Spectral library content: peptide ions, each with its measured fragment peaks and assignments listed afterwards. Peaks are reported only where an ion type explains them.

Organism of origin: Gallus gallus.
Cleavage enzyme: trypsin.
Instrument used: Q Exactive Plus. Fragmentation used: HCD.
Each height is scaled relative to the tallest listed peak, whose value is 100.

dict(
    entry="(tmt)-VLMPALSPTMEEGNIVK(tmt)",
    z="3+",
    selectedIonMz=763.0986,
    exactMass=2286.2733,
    msms=[(102.055, 2, "immonium E"), (104.053, 10, "immonium M"), (157.096, 2, "internal SP-CO"), (167.081, 2, "internal SP-H2O"), (169.096, 3, "internal PA"), (171.112, 10, "internal PT-CO"), (172.071, 3, "internal GN"), (181.097, 17, "internal PT-H2O"), (183.113, 2, "internal LS-H2O"), (185.092, 2, "internal SP"), (199.108, 13, "internal PT"), (201.122, 2, "internal LS"), (205.100, 2, "internal TM-CO"), (215.084, 2, "internal TM-H2O"), (230.170, 23, "intact tag"), (233.095, 3, "internal TM"), (241.080, 3, "internal EE-H2O"), (243.080, 2, "internal ME-H2O"), (259.092, 3, "internal EE"), (261.089, 7, "internal ME"), (268.129, 10, "internal SPT-H2O"), (283.102, 2, "internal EGN-H2O"), (285.155, 3, "internal GNI"), (286.139, 4, "internal SPT"), (301.113, 3, "internal EGN"), (301.243, 5, "a1"), (312.136, 8, "internal PTM-H2O"), (329.237, 15, "b1"), (330.146, 4, "internal PTM"), (362.137, 2, "internal TME"), (369.212, 3, "internal PALS"), (376.275, 62, "y1"), (390.131, 5, "internal MEE"), (414.197, 2, "internal EGNI"), (442.322, 30, "b2"), (459.189, 13, "internal PTME"), (475.343, 100, "y2"), (545.363, 4, "a3"), (573.362, 74, "b3"), (588.229, 7, "internal PTMEE"), (588.426, 18, "y3"), (645.252, 3, "internal PTMEEG"), (670.413, 3, "b4"), (702.466, 11, "y4"), (713.460, 5, "a5"), (741.451, 49, "b5"), (759.490, 30, "y5"), (826.539, 8, "a6"), (854.535, 42, "b6"), (870.522, 3, "y6-H2O"), (871.514, 5, "y6-NH3"), (888.534, 17, "y6"), (913.578, 5, "a7"), (923.554, 13, "b7-H2O"), (941.566, 59, "b7"), (1000.547, 4, "y7-NH3"), (1017.574, 11, "y7"), (1139.666, 6, "b9"), (1148.608, 4, "y8"), (1329.694, 2, "y10-NH3")]
)
ID confidence: 99%

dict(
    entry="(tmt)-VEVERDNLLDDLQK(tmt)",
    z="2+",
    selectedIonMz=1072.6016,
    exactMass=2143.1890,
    msms=[(230.170, 72, "intact tag"), (301.243, 7, "a1"), (329.238, 11, "b1"), (376.275, 49, "y1"), (430.288, 2, "a2"), (458.281, 15, "b2"), (486.322, 2, "y2-H2O"), (487.305, 4, "y2-NH3"), (504.333, 21, "y2"), (557.346, 7, "b3"), (617.417, 82, "y3"), (686.391, 10, "b4"), (706.880, 15, "b10++"), (715.418, 3, "y4-NH3"), (729.908, 19, "y10++"), (732.443, 70, "y4"), (764.394, 27, "b11++"), (820.931, 4, "b12++"), (825.467, 2, "b5-NH3"), (829.459, 3, "y5-H2O"), (843.963, 18, "y12++"), (847.470, 13, "y5"), (884.962, 10, "b13++"), (908.484, 3, "y13++"), (940.488, 6, "b6-NH3"), (957.517, 30, "b6"), (960.550, 7, "y6"), (1063.595, 41, "precursor-H2O++"), (1064.087, 100, "precursor-NH3++"), (1156.648, 4, "a8"), (1167.616, 3, "b8-NH3"), (1170.658, 4, "y8-NH3"), (1184.646, 3, "b8"), (1187.681, 21, "y8"), (1269.727, 4, "a9"), (1280.699, 2, "b9-NH3"), (1297.729, 8, "b9"), (1302.707, 7, "y9"), (1395.738, 6, "b10-NH3"), (1412.755, 63, "b10"), (1458.800, 5, "y10"), (1510.750, 6, "b11-NH3"), (1527.782, 63, "b11"), (1640.876, 6, "b12"), (1740.931, 4, "a13"), (1768.933, 12, "b13"), (1815.963, 3, "y13")]
)
ID confidence: 99%

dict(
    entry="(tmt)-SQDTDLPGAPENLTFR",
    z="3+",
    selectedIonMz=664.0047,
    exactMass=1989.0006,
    msms=[(101.071, 4, "immonium Q"), (120.081, 4, "immonium F"), (155.081, 35, "internal PG"), (158.092, 2, "y1-NH3"), (175.119, 10, "y1"), (199.071, 2, "internal DT-H2O"), (199.108, 4, "internal PE-CO"), (217.082, 2, "internal DT"), (226.118, 17, "internal PGA"), (227.102, 5, "internal PE"), (230.170, 31, "intact tag"), (268.165, 2, "internal LPG"), (317.202, 5, "b1"), (341.145, 9, "internal PEN"), (423.233, 5, "y3"), (438.732, 15, "y7++"), (445.260, 7, "b2"), (454.227, 3, "internal PENL"), (536.316, 3, "y4"), (551.287, 7, "y10++"), (560.286, 14, "b3"), (633.338, 3, "y5-NH3"), (643.325, 2, "b4-H2O"), (650.361, 15, "y5"), (661.335, 3, "b4"), (758.349, 3, "b5-H2O"), (776.361, 100, "b5"), (779.403, 9, "y6"), (859.428, 3, "y7-NH3"), (861.444, 5, "a6"), (876.455, 51, "y7"), (889.444, 25, "b6"), (947.493, 6, "y8"), (1004.513, 19, "y9"), (1043.509, 3, "b8"), (1101.569, 27, "y10")]
)
ID confidence: 99%

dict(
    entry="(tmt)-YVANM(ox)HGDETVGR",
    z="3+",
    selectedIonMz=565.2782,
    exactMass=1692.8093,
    msms=[(110.071, 100, "immonium H"), (112.087, 4, "immonium R-NH3"), (136.076, 2, "immonium Y"), (158.092, 7, "y1-NH3"), (173.056, 2, "internal GD"), (175.119, 11, "y1"), (186.087, 3, "internal AN"), (195.088, 6, "internal HG"), (215.114, 6, "y2-NH3"), (230.170, 8, "intact tag"), (232.140, 7, "y2"), (310.114, 2, "internal HGD"), (314.182, 3, "y3-NH3"), (331.208, 4, "y3"), (346.124, 2, "internal DET"), (365.238, 5, "a1"), (393.233, 17, "b1"), (415.226, 2, "y4-NH3"), (432.256, 13, "y4"), (435.704, 24, "y8++"), (464.307, 5, "a2"), (481.244, 3, "b6++"), (492.300, 23, "b2"), (535.340, 2, "a3"), (543.287, 5, "y5-H2O"), (543.944, 31, "precursor-CH4SO+++"), (561.300, 25, "y5"), (563.339, 31, "b3"), (567.263, 2, "b8++"), (631.785, 2, "b9++"), (649.386, 11, "a4"), (673.304, 2, "b10-H2O++"), (676.318, 15, "y6"), (677.382, 62, "b4"), (715.338, 3, "y7-H2O"), (733.346, 83, "y7"), (760.418, 24, "b5-CH4SO"), (824.412, 6, "b5"), (853.387, 2, "y8-NH3"), (870.406, 19, "y8"), (953.440, 3, "y9-CH4SO")]
)
ID confidence: 99%

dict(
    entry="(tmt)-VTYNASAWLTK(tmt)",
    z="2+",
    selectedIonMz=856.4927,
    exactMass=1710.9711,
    msms=[(136.076, 2, "immonium Y"), (159.091, 12, "immonium W"), (230.169, 100, "intact tag"), (237.123, 3, "internal TY-CO"), (258.123, 2, "internal AW"), (265.116, 2, "internal TY"), (301.243, 36, "a1"), (329.237, 53, "b1"), (376.275, 44, "y1"), (402.291, 3, "a2"), (412.273, 3, "b2-H2O"), (430.285, 28, "b2"), (459.313, 3, "y2-H2O"), (477.322, 42, "y2"), (565.354, 7, "a3"), (575.339, 4, "b3-H2O"), (590.405, 31, "y3"), (593.348, 14, "b3"), (679.396, 5, "a4"), (707.391, 35, "b4"), (750.432, 5, "a5"), (776.484, 31, "y4"), (778.429, 18, "b5"), (837.461, 3, "a6"), (847.976, 21, "precursor-NH3++"), (865.458, 23, "b6"), (908.499, 6, "a7"), (918.487, 9, "b7-H2O"), (934.552, 24, "y6"), (936.494, 33, "b7"), (1005.591, 17, "y7"), (1094.578, 8, "a8"), (1119.637, 15, "y8"), (1122.578, 23, "b8"), (1235.661, 19, "b9"), (1282.700, 14, "y9"), (1318.686, 2, "b10-H2O"), (1336.713, 7, "b10"), (1383.742, 30, "y10")]
)
ID confidence: 99%

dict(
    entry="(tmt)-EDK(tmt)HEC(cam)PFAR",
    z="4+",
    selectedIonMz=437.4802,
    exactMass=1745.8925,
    msms=[(102.055, 22, "immonium E"), (110.071, 81, "immonium H"), (112.087, 5, "immonium R-NH3"), (120.081, 6, "immonium F"), (133.043, 17, "immonium C(cam)"), (157.108, 2, "y1-H2O"), (158.092, 7, "y1-NH3"), (175.119, 34, "y1"), (217.133, 14, "internal PF-CO"), (229.129, 5, "y2-NH3"), (230.170, 47, "intact tag"), (245.127, 9, "internal PF"), (245.642, 13, "y4++"), (246.157, 11, "y2"), (267.108, 3, "internal HE"), (272.069, 2, "internal EC(cam)-H2O"), (290.080, 2, "internal EC(cam)"), (316.164, 5, "internal PFA"), (323.523, 18, "b4+++"), (331.215, 3, "a1"), (359.208, 5, "b1"), (366.537, 16, "b5+++"), (376.197, 5, "y3-NH3"), (393.224, 21, "y3"), (405.159, 3, "internal C(cam)PF"), (416.252, 100, "b3++"), (419.881, 8, "b6+++"), (432.977, 3, "precursor-H2O++++"), (433.227, 3, "precursor-NH3++++"), (458.707, 3, "y7++"), (474.239, 42, "b2"), (475.771, 2, "b4-H2O++"), (484.781, 69, "b4++"), (490.277, 81, "y4"), (549.302, 24, "b5++"), (629.313, 4, "b6++"), (633.276, 4, "y5-NH3"), (650.307, 24, "y5"), (761.338, 3, "y6-H2O"), (779.351, 11, "y6")]
)
ID confidence: 99%